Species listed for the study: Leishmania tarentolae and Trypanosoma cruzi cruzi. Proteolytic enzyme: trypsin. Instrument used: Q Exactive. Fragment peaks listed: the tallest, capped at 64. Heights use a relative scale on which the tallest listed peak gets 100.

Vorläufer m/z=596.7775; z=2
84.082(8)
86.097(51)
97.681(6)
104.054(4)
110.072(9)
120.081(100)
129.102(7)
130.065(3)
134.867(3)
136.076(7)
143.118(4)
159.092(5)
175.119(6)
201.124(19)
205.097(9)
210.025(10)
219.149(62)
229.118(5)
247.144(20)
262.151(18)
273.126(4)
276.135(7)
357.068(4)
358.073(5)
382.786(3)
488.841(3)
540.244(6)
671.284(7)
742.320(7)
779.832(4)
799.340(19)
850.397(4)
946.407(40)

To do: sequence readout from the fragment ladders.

The neutral mass is 1191.540 Da for the 2+ precursor at m/z 596.7775.

For the y series, read from the C-terminus and start from water plus a proton (19.018):
y1 175.119: +156.101 = R
y2 262.151: +87.032 = S
y4 540.244: +278.093 = tentatively D + Y, or F + M, or M + M(+15.99), order unknown
y5 671.284: +131.040 = M
y6 742.320: +71.036 = A
y7 799.340: +57.020 = G
y8 946.407: +147.067 = F
Intact peptide (MH+) less the final y ion: 246.14 = tentatively F + V, order unknown

That gives <gap 246.14>FGAM<gap 278.093>SR; these steps do not settle the rest.

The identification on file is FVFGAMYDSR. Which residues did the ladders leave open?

FV accounts for the 246.14 gap (calc. 246.137).
YD accounts for the 278.093 gap (calc. 278.090).
Whole peptide: calculated 1191.538 Da, measured 1191.540.

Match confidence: 99%
Ion assignments: Imm-M = 104.054, Imm-F = 120.081, Imm-Y = 136.076, y1 = 175.119, internal FG = 205.097, a2 = 219.149, b2 = 247.144, y2 = 262.151, internal FGA = 276.135, y4 = 540.244, y5 = 671.284, y6 = 742.320, y7 = 799.340, y8 = 946.407